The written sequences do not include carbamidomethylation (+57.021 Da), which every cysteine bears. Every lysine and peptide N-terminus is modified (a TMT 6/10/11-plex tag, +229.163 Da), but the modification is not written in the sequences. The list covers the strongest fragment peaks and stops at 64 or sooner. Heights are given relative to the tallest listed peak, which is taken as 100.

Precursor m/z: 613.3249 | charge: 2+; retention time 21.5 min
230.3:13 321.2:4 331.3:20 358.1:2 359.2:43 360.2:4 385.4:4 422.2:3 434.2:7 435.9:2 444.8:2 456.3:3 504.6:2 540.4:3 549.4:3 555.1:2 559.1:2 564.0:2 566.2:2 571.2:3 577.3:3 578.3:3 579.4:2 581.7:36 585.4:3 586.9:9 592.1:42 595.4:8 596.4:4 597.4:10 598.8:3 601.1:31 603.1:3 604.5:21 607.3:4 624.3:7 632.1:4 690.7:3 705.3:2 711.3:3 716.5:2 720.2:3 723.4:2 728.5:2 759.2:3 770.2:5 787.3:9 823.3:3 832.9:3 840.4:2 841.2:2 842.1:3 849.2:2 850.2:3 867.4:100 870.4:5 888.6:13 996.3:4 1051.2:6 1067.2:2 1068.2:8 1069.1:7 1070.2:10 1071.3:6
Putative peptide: EPPAYTYR
Chance of being right: 99%
Alternatives: none close
Formula: C54[13C]4H85N12[15N]O16
Calculated monoisotopic mass: 1224.6342 Da
Bonds covered: 4 of 7
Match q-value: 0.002
Marked peaks: 867.4 is y7, 359.2 is b1, 604.5 is precursor-H2O^2, 331.3 is a1, 787.3 is b5, 624.3 is b4, 434.2 is y7^2, 870.4 is b6-H2O, 360.2 is b1 M+1, 321.2 is y2-NH3, 422.2 is y3-NH3, 456.3 is b2

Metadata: Origin (species): Homo sapiens. The study tests whether modulating Wnt signalling (WNT3A, WNT4, WNT5A, WNT5B, WNT5A plus WNT5B, or the tankyrase inhibitor G007-LK) helps hiPSC-derived stage 7 insulin-producing cells mature toward adult human islets. Cells from three hiPSC lines at stages S6, S7 day 7, S7 day 14 and Wnt-modulated S7 cells, together with pooled adult human islets, were compared by TMT 11-plex global proteomics. Each LC-MS run is one basic-pH fraction of a multiplexed pool, so each run holds all conditions. Experimental condition: run type: fraction series; material: hiPSC-derived pancreatic endocrine cells and adult pancreatic islets (mixed in TMT pool); extract: basic pH reversed-phase peptide fraction. Digested with trypsin. Fragmentation was carried out by CID, with Orbitrap Fusion as the instrument. Fragment tolerance: 0.5 m/z.